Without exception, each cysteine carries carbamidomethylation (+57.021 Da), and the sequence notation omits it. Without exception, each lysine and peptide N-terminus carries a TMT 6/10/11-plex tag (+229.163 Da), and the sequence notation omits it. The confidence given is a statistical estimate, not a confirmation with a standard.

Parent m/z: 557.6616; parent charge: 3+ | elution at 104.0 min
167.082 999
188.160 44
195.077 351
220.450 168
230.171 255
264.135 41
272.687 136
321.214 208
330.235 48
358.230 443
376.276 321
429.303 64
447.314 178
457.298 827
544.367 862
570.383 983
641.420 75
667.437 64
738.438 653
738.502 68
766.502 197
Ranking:
1. QVIPVPS[Phospho]PPAK (high)
Mods: phosphorylation on S7; Formula: C69[13C]8H130N15[15N]2O21P; Calculated mass: 1669.9574 Da; Mass error: +3.3 ppm; Bond coverage: 9 of 10; From protein: CTD small phosphatase-like protein (Ctdspl, P58465); Residues: 83-93; Residues whose order the peaks leave open: P6-S7
Fragment assignments: whole tag (230.17), y3++ (272.69), y4++ (321.21), a1 (330.24), b1 (358.23), y1 (376.28), a2 (429.30), y2 (447.31), b2 (457.30), y3 (544.37), b3 (570.38), y4 (641.42), b4 (667.44), b5 (766.50)

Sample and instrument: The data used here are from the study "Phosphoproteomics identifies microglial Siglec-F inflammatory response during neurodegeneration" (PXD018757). Species sampled: Mus musculus. The sample: method: TMT labelled, phosphopeptide enrichment, LC-MS/MS. The digestion used trypsin. Method used for fragmentation: HCD.